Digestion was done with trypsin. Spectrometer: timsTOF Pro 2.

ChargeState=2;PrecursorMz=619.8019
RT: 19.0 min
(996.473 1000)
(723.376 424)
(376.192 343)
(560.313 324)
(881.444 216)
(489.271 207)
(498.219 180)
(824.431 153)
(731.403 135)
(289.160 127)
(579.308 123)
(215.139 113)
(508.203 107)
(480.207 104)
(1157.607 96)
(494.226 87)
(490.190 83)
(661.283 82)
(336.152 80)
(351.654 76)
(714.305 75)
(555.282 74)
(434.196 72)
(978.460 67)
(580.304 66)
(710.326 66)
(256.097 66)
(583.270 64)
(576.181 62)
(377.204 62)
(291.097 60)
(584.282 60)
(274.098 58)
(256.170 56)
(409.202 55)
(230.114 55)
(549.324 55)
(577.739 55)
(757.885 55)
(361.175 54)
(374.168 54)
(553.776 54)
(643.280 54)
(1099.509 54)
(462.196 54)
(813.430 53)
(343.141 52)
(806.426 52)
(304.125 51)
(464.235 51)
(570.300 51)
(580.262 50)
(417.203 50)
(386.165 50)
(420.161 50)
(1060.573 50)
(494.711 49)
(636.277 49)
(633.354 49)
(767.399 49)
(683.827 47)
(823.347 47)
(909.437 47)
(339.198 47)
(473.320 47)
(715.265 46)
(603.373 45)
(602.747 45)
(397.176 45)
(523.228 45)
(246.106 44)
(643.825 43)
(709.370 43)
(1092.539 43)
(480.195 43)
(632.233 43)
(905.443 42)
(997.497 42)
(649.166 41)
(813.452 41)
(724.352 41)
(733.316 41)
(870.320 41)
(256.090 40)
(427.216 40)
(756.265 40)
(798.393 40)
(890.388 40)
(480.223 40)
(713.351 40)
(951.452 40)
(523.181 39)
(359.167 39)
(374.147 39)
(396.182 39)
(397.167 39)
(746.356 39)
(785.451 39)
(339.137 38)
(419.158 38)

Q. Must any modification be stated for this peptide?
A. Yes, namely deamidation on N3.

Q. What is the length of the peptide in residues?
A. It contains 12 residues.

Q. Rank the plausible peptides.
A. ELN[+0.9840]GTYAISGGR 99%

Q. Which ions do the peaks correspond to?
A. a2 = 215.139, y3 = 289.160, int TYA = 336.152, y4-NH3 = 359.167, y4 = 376.192, b4-H2O = 397.167, y5 = 489.271, b5-H2O = 498.219, y11^2 = 555.282, y6 = 560.313, b6-H2O = 661.283, y7 = 723.376, y8 = 824.431, y9 = 881.444, y10-H2O = 978.460, y10 = 996.473, y11-NH3 = 1092.539